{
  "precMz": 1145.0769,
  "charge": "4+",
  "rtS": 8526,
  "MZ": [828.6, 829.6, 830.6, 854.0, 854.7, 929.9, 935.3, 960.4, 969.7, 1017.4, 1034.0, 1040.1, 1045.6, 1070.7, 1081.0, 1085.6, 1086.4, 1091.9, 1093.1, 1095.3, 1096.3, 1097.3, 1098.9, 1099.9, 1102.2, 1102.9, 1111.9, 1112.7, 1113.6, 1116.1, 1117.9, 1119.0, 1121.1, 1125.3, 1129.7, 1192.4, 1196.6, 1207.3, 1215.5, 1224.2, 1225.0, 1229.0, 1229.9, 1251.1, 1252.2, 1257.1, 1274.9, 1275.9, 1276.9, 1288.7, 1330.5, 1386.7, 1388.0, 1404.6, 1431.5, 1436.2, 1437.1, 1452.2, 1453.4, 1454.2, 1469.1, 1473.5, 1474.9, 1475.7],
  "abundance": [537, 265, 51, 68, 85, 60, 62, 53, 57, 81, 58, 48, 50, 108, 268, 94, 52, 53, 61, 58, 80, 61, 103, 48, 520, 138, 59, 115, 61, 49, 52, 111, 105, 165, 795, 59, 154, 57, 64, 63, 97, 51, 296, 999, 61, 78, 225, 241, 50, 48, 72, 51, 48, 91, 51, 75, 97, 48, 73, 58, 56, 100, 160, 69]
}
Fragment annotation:
y7: 828.6
y11: 1274.9
y23³⁺: 1017.4
b5: 969.7
b17²⁺: 1192.4
b22³⁺: 1102.2
a6: 1070.7
y7 M+1: 829.6
Suggested sequence: [TMTpro]-FQEM[Oxidation]IETTLDMDQVEN[Deamidated]HEFLVK[TMTpro]PSFDPNLSELR
Confidence: 30%
Competing matches: [TMTpro]-FQEMIETTLDM[Oxidation]DQVEN[Deamidated]HEFLVK[TMTpro]PSFDPNLSELR (prob. 10%)
Too few site-determining ions to place the modification firmly.
Measured neutral mass: 4576.278 Da

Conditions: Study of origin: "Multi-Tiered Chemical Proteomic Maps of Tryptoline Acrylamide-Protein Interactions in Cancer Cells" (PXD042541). Biological source: Homo sapiens. Sample details: strain: Ramos; material: cells. The protease here was trypsin. MS2 fragmentation method: CID. Expect fragment mass errors of up to 0.5 m/z.